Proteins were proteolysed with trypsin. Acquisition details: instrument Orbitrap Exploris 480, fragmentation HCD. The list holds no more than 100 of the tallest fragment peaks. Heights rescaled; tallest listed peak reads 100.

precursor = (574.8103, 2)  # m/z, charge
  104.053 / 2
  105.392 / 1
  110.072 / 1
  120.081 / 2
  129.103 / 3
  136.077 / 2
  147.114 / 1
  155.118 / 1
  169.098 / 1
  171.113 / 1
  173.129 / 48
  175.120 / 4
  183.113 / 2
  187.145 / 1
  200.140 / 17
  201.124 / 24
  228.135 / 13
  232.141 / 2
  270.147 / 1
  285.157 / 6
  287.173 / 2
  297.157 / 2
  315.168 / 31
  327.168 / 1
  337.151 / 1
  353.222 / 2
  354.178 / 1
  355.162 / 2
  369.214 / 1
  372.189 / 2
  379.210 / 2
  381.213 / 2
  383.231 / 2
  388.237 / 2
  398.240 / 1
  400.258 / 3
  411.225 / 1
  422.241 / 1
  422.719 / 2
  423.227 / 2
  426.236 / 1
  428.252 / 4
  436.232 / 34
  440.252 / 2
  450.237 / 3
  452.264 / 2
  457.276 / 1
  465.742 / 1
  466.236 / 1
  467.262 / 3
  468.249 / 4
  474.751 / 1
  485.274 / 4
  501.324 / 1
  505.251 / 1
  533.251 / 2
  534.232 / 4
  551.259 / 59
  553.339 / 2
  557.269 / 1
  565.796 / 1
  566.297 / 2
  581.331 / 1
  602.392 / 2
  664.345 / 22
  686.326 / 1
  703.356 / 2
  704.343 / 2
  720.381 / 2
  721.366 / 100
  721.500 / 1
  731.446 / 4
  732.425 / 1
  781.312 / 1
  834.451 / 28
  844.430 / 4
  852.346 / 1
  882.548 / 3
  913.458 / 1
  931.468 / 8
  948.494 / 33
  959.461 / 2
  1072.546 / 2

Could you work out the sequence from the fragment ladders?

At charge 2+, a precursor m/z of 574.8103 gives a neutral mass of 1147.606 Da.

y ions in order from the C-terminus, measured from water plus a proton (19.018):
y1 175.120: +156.102 = R
y2 232.141: +57.021 = G
y3 379.210: +147.069 = F
y4 436.232: +57.022 = G
y5 551.259: +115.027 = perhaps D
y6 664.345: +113.086 = L/I
y7 721.366: +57.021 = G
y8 834.451: +113.085 = L/I
y9 948.494: +114.043 = N
From the last y ion to the whole peptide (MH+): 200.12 = a gap, perhaps L/I + S, or T + V

Starting from a proton (1.007), the b series reads from the N-terminus:
b2 201.124: +200.117 = a gap, perhaps L/I + S, or T + V
b3 315.168: +114.044 = N
b4 428.252: +113.084 = L/I
b5 485.274: +57.022 = G

Putting the steps together: <gap 200.117>NLGL<gap 115.027>GFGR. This is not a full sequence. Each L may be isoleucine.

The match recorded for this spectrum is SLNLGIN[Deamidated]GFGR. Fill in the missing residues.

The gap of 200.117 is SL, calculated 200.116.
The gap of 115.027 is N[Deamidated], calculated 115.027.
Total: 1147.599 Da calculated, 1147.606 Da from the precursor.

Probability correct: 0.99
Annotated peaks: 175.120 y1 | 232.141 y2 | 379.210 y3 | 436.232 y4 | 551.259 y5 | 664.345 y6 | 721.366 y7 | 834.451 y8 | 948.494 y9 | 474.751 y9 2+ | 201.124 b2 | 315.168 b3 | 428.252 b4 | 485.274 b5 | 534.232 y5-NH3 | 704.343 y7-NH3 | 931.468 y9-NH3 | 466.236 y9-NH3 2+ | 183.113 b2-H2O | 297.157 b3-H2O | 411.225 b4-NH3 | 467.262 b5-H2O | 468.249 b5-NH3 | 581.331 b6-NH3 | 173.129 a2 | 287.173 a3 | 400.258 a4 | 457.276 a5 | 566.297 p-NH3 2+ | 171.113 int(LG) | 200.140 int(LN-CO) | 228.135 int(LN) | 285.157 int(NLG) | 398.240 int(LNLG) | 120.081 imm. F